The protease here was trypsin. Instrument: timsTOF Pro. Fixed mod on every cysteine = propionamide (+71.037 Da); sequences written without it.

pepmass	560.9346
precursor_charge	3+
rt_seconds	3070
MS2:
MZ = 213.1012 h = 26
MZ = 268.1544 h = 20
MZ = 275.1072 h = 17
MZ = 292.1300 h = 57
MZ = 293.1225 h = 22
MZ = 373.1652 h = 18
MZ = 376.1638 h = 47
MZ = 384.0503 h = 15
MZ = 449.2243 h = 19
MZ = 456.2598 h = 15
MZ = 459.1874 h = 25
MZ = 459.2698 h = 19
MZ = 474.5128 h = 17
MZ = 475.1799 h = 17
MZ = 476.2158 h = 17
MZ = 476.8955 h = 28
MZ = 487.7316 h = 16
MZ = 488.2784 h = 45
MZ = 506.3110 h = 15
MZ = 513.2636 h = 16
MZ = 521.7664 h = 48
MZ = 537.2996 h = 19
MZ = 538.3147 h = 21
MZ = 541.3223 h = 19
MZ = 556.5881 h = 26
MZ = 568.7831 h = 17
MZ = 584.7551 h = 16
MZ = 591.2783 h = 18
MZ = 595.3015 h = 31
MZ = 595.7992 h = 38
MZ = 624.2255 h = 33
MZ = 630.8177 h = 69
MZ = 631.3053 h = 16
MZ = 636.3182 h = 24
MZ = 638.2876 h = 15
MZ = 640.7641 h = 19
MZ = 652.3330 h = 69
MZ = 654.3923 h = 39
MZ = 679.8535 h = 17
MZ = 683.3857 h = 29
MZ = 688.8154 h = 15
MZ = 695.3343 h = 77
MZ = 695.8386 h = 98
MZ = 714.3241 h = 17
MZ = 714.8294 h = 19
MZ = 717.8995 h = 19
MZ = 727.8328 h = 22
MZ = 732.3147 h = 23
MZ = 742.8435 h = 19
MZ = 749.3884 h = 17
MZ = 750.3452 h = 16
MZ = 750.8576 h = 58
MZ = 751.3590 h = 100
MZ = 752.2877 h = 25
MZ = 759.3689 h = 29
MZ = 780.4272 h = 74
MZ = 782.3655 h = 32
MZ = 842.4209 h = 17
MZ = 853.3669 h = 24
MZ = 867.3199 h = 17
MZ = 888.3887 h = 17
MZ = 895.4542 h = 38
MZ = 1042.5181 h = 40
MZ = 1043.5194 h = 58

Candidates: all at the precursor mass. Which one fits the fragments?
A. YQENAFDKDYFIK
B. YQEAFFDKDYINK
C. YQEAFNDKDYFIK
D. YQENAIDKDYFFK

The answer is B. Matching b and y ions: 4 for A, 11 for B, 7 for C and 4 for D.

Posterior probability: 99%
Annotation: 275.1072 (b2-NH3) | 292.1300 (b2) | 475.1799 (b4-NH3) | 476.2158 (int. QEAF) | 521.7664 (y8(2+)) | 537.2996 (y4) | 595.3015 (y9(2+)) | 595.7992 (y9(2+) 13C) | 630.8177 (y10(2+)) | 652.3330 (y5) | 695.3343 (y11(2+)) | 695.8386 (y11(2+) 13C) | 750.8576 (y12-NH3(2+)) | 751.3590 (y12-NH3(2+) 13C) | 759.3689 (y12(2+)) | 780.4272 (y6) | 895.4542 (y7) | 1042.5181 (y8)